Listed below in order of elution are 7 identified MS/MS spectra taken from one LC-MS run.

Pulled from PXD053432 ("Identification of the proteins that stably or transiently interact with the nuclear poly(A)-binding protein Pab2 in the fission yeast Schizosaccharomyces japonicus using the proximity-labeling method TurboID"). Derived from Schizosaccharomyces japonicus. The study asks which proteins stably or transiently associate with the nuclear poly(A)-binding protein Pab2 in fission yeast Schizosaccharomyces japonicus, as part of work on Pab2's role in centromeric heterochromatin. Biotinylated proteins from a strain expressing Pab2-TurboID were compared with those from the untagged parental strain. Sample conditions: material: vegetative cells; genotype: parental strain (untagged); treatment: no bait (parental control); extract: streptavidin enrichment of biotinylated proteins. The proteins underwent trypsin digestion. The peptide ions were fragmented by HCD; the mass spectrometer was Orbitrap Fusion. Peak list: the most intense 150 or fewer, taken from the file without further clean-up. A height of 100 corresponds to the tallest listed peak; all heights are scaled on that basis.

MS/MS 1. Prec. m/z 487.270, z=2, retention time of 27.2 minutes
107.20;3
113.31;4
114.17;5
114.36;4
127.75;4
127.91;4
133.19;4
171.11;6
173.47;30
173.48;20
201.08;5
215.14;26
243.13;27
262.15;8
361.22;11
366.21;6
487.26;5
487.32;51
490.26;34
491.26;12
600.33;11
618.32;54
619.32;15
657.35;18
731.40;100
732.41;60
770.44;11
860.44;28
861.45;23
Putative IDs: {"LELQEVSR": "99%"}
Peak labels: 215.14 = a2 | 243.13 = b2 | 262.15 = y2 | 361.22 = y3 | 366.21 = y6(2+) | 490.26 = y4 | 491.26 = y4+i | 618.32 = y5 | 619.32 = y5+i | 731.40 = y6 | 732.41 = y6+i | 860.44 = y7 | 861.45 = y7+i

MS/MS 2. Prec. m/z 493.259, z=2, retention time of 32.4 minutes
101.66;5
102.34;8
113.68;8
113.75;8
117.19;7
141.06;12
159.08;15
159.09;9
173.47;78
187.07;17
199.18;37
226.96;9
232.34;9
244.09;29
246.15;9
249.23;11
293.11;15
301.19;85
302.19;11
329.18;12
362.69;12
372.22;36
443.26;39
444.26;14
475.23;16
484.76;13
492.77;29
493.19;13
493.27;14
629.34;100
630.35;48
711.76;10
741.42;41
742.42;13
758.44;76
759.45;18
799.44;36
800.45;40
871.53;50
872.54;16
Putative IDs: {"GEGLWAAPGK": "99%"}
Peak labels: 159.08 = a2 | 159.09 = immonium W | 187.07 = b2 | 244.09 = b3 | 301.19 = y3 | 372.22 = y4 | 443.26 = y5 | 444.26 = y5+i | 629.34 = y6 | 799.44 = y8

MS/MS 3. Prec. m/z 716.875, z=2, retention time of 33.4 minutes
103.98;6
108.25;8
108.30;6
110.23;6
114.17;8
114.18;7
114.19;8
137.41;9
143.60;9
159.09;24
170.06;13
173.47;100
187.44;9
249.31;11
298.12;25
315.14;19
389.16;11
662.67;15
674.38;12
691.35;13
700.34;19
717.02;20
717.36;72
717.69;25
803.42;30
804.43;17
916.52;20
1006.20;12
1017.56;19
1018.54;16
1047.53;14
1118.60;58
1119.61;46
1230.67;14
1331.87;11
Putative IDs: {"WQTTIEANQTIK": "90%"}
Peak labels: 159.09 = immonium W | 298.12 = b2-NH3 | 315.14 = b2 | 674.38 = y6 | 803.42 = y7 | 916.52 = y8 | 1017.56 = y9 | 1118.60 = y10 | 1119.61 = y10+i

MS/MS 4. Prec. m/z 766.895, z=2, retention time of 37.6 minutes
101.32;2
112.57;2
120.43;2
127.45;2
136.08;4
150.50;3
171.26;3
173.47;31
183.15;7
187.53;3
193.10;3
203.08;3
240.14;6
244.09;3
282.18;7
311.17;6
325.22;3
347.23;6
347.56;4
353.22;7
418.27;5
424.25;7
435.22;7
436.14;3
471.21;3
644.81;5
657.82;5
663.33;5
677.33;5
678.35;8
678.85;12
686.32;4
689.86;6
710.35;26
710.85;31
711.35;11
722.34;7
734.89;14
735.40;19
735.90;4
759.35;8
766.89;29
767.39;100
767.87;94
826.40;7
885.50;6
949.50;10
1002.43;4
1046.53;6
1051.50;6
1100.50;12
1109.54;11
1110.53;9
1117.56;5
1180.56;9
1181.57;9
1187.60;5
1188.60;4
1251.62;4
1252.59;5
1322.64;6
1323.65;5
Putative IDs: {"LPAAAC(+57.02)GDM(+15.99)VLATVK": "99%"}
Peak labels: 183.15 = a2 | 240.14 = internal-PAA | 282.18 = b3 | 311.17 = internal-PAAA | 325.22 = a4 | 347.23 = y3 | 353.22 = b4 | 418.27 = y4 | 424.25 = b5 | 678.35 = y14-CH4SO(2+) | 678.85 = y14-CH4SO(2+)+i | 710.35 = y14(2+) | 710.85 = y14(2+)+i | 711.35 = y14(2+)+2i | 734.89 = prec-CH4SO(2+) | 735.40 = prec-CH4SO(2+)+i | 735.90 = prec-CH4SO(2+)+2i | 766.89 = prec(2+) | 885.50 = y9-CH4SO | 949.50 = y9 | 1002.43 = b10 | 1109.54 = y10 | 1110.53 = y10+i | 1180.56 = y11 | 1181.57 = y11+i | 1187.60 = y12-CH4SO | 1188.60 = y12-CH4SO+i | 1251.62 = y12 | 1322.64 = y13 | 1323.65 = y13+i

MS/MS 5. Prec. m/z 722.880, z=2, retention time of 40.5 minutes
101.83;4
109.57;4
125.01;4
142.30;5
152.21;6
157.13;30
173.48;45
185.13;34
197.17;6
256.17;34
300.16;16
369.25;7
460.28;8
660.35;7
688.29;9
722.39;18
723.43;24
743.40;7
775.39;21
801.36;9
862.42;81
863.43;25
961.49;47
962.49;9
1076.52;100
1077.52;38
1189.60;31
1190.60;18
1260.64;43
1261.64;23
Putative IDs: {"AIALDVSDEAALEK": "99%"}
Peak labels: 157.13 = a2 | 185.13 = b2 | 256.17 = b3 | 300.16 = internal-ALD | 369.25 = b4 | 460.28 = y4 | 660.35 = y6 | 775.39 = y7 | 862.42 = y8 | 863.43 = y8+i | 961.49 = y9 | 962.49 = y9+i | 1076.52 = y10 | 1077.52 = y10+i | 1189.60 = y11 | 1190.60 = y11+i | 1260.64 = y12 | 1261.64 = y12+i

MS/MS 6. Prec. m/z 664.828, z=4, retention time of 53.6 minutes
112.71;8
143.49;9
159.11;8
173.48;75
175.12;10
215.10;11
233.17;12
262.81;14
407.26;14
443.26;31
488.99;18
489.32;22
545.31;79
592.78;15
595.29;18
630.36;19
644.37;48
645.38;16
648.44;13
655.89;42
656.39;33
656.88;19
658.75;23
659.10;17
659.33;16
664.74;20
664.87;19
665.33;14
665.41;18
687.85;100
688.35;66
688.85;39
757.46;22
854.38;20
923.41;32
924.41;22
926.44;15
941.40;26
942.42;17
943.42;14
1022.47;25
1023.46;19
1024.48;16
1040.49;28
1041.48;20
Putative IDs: {"GSIHAC(+57.02)LDSVIEPVNC(+57.02)M(+15.99)LVELQR": "90%"}
Peak labels: 175.12 = y1 | 545.31 = y4 | 644.37 = y5 | 687.85 = y11(2+) | 688.35 = y11(2+)+i | 688.85 = y11(2+)+2i | 757.46 = y6 | 854.38 = b8 | 923.41 = b9-H2O | 924.41 = b9-H2O+i | 941.40 = b9 | 1022.47 = b10-H2O | 1040.49 = b10

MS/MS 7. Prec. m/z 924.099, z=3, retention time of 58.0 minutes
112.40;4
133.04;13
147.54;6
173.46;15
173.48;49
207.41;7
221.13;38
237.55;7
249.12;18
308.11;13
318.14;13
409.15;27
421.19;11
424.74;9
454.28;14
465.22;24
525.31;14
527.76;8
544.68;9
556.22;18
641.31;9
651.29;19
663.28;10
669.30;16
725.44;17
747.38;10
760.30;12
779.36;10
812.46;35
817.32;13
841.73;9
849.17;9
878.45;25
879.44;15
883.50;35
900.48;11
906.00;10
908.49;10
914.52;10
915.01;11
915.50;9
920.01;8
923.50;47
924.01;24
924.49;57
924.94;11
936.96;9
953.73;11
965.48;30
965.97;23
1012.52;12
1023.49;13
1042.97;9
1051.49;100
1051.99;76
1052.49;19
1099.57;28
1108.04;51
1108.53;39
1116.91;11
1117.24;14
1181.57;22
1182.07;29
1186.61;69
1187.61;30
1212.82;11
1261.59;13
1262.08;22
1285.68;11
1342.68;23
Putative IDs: {"TFC(+57.02)FLGDGC(+57.02)LQEGVSSEASSLAGHLK": "99%"}
Peak labels: 133.04 = immonium C(cam) | 221.13 = a2 | 249.12 = b2 | 308.11 = internal-FC(+57.02) | 409.15 = b3 | 421.19 = internal-C(+57.02)FL | 454.28 = y4 | 525.31 = y5 | 556.22 = b4 | 641.31 = a5 | 651.29 = b5-H2O | 669.30 = b5 | 725.44 = y7 | 812.46 = y8 | 883.50 = y9 | 936.96 = y18(2+) | 965.48 = y19(2+) | 965.97 = y19(2+)+i | 1012.52 = y10 | 1042.97 = y21-NH3(2+) | 1051.49 = y21(2+) | 1051.99 = y21(2+)+i | 1099.57 = y11 | 1108.04 = y22(2+) | 1108.53 = y22(2+)+i | 1181.57 = y23(2+) | 1182.07 = y23(2+)+i | 1186.61 = y12 | 1187.61 = y12+i | 1261.59 = y24(2+) | 1262.08 = y24(2+)+i | 1285.68 = y13 | 1342.68 = y14